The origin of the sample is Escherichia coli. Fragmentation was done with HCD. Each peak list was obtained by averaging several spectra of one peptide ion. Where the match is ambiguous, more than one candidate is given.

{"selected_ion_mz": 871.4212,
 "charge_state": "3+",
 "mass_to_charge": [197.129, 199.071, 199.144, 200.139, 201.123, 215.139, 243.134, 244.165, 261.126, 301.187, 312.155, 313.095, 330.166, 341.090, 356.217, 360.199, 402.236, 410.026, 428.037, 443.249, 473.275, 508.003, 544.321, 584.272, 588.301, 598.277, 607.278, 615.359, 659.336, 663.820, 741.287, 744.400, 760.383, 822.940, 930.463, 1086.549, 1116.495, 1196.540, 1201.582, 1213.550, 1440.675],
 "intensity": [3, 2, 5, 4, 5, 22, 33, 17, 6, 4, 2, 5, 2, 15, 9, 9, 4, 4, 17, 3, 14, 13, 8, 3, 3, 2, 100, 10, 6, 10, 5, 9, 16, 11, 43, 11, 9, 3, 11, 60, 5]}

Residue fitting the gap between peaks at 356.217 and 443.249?
The match is serine (S): gap 87.032, residue mass 87.032.

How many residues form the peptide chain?
24 amino acid residues.

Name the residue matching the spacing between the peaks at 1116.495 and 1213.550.
Difference 97.055, in line with proline (P) (residue mass 97.053).

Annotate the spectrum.
244.165 [y2 +PK]; 301.187 [y3 +G]; 402.236 [y4 +T]; 473.275 [y5 +A]; 588.301 [y6 +D]; 659.336 [y7 +A]; 760.383 [y8 +T]; 1116.495 [y10 +Y(+79.97)I]; 1213.550 [y11 +P]; 607.278 [y11^2]; 663.820 [y12^2 +L]; 1440.675 [y13 +N]; 243.134 [b2 +IE]; 356.217 [b3 +L]; 443.249 [b4 +S]; 598.277 [y11-H2O^2]; 215.139 [a2]; 201.123 [int LS]; 312.155 [int ELS-H2O]; 313.095 [int PY(+79.97)-CO]; 330.166 [int ELS]; 341.090 [int PY(+79.97)]; 741.287 [int PY(+79.97)ITAD]

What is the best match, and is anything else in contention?
1. IELSSAQQTDVNLPY(+79.97)ITADATGPK [99%]

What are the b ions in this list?
b2, b3 and b4.

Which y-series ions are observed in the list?
y2, y3, y4, y5, y6, y7, y8, y10, y11, y12 and y13.

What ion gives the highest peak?
The annotation at m/z 607.278 is y11^2, which stands for the last 11 residues (PYITADATGPK), charge 2+.

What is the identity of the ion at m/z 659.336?
The ion at m/z 659.336 is y7, corresponding to the last 7 residues (ADATGPK), charge 1+.